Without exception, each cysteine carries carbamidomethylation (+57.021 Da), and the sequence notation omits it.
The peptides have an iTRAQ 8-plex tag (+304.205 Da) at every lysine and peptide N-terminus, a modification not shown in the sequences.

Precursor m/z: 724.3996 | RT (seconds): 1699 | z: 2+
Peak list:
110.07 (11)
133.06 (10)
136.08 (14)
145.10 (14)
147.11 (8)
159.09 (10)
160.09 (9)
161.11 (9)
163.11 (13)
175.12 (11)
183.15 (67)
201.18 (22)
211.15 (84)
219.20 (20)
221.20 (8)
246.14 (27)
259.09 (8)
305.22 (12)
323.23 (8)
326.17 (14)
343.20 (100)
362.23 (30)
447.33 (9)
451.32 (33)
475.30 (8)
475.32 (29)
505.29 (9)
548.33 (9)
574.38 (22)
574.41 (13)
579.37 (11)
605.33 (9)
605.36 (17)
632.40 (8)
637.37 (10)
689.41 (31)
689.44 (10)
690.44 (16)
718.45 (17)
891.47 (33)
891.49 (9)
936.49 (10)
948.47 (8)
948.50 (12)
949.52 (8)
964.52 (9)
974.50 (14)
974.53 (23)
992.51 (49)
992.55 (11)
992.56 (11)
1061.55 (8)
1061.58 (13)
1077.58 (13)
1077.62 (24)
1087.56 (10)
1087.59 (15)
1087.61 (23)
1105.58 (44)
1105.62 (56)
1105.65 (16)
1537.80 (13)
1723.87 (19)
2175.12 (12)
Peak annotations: y1 = 133.06; y2 = 246.14; y3 = 343.20; b1 = 362.23; b2 = 475.32; b3 = 574.38; b4 = 689.41; b6 = 891.47; b7 = 992.51; b8 = 1105.62; y3-NH3 = 326.17; b7-H2O = 974.50; b8-H2O = 1087.59; a2 = 447.33; a7 = 964.52
Hits:
  GLVDSDTLPLN (99%)
Modifications: only the fixed ones
Molecular formula: C56[13C]7H106N15[15N]O22
Monoisotopic mass: 1446.7873 Da
Explained intensity: 36%
Bond coverage: 9 of 10
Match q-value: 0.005
Precursor neutral mass: 1446.785 Da
Specificity: one end was not made by the enzyme

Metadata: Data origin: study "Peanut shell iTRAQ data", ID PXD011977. Sample species: Arachis hypogaea. Conditions of this sample: run type: fraction series; material: shell; extract: high-pH reversed-phase peptide fraction; itraq channels: mixed treatment conditions. Proteolytic enzyme: trypsin. The data come from TripleTOF 5600.